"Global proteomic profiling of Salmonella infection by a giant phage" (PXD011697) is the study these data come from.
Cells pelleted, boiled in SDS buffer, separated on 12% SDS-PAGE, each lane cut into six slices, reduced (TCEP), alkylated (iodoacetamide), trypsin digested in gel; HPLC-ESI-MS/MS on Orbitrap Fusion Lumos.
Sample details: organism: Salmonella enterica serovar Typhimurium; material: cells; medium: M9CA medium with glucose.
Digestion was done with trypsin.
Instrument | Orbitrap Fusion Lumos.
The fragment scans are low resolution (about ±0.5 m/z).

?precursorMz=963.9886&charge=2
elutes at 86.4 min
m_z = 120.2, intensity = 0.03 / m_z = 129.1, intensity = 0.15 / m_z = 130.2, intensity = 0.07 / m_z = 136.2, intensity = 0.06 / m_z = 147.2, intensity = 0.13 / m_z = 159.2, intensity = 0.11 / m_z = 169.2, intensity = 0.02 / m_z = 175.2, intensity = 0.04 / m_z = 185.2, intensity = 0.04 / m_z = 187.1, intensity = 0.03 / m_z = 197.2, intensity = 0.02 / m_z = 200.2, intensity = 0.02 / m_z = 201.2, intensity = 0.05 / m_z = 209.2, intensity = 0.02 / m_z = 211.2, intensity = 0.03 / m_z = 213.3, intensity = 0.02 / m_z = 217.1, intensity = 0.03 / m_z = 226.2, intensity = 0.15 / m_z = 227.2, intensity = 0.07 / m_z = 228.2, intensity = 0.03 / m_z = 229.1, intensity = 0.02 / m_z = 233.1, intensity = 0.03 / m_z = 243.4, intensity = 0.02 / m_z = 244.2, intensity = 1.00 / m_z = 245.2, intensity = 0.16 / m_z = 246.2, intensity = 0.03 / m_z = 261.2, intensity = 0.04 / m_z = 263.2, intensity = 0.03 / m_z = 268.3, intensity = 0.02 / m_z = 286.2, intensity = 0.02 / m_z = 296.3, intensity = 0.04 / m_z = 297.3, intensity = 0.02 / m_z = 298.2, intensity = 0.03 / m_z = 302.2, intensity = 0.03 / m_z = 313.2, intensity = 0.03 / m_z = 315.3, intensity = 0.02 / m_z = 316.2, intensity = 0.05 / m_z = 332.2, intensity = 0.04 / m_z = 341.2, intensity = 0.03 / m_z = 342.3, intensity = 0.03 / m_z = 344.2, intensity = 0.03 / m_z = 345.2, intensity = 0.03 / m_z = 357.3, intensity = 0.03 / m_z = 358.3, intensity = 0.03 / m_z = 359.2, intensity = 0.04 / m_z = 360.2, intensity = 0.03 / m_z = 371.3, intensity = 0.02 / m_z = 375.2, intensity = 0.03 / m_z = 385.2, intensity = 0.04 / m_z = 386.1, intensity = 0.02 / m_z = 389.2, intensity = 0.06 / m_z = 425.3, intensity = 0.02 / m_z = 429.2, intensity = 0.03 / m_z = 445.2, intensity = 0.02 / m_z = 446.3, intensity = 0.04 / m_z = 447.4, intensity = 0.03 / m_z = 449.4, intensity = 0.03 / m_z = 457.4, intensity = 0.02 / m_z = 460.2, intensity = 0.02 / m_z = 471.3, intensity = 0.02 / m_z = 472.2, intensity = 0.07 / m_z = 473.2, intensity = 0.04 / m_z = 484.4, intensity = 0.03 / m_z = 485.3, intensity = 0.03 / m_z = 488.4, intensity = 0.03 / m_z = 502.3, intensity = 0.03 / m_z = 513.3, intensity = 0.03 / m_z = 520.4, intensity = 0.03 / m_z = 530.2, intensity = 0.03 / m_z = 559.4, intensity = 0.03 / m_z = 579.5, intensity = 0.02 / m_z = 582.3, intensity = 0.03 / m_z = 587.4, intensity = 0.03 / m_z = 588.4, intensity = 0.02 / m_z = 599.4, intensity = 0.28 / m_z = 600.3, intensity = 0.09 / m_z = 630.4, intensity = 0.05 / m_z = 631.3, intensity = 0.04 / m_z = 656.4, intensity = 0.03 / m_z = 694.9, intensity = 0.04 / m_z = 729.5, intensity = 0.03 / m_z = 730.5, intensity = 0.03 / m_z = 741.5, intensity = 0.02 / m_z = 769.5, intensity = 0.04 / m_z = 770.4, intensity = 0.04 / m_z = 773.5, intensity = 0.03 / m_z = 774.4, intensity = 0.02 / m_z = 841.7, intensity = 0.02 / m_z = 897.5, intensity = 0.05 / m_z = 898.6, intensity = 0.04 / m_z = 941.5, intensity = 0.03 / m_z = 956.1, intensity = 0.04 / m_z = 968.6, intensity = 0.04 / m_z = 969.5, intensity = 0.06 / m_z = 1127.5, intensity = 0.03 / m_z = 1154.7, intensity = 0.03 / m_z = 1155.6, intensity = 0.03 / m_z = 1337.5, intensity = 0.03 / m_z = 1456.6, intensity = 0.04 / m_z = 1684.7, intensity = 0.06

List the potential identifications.
1. RVEVDGIQAWWDLDPK [99%]

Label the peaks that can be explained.
244.2 -> y2+, 599.4 -> b5+, 129.1 -> a1+ or y1-H2O+, 226.2 -> y2-H2O+, 147.2 -> y1+, 159.2 -> Imm-W, 600.3 -> b5+ iso1, 472.2 -> y4+, 897.5 -> b8+, 968.6 -> b9+, 359.2 -> y3+, 385.2 -> b3+, 769.5 -> b7+, 357.3 -> a3+, 773.5 -> y6+, 941.5 -> y7-H2O+, 341.2 -> y3-H2O+, 587.4 -> y5+, 1154.7 -> b10+, 484.4 -> b4+, 582.3 -> b5-NH3+, 656.4 -> b6+, 741.5 -> a7+, 774.4 -> y6+ iso1

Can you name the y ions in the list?
y1, y2, y3, y4, y5 and y6.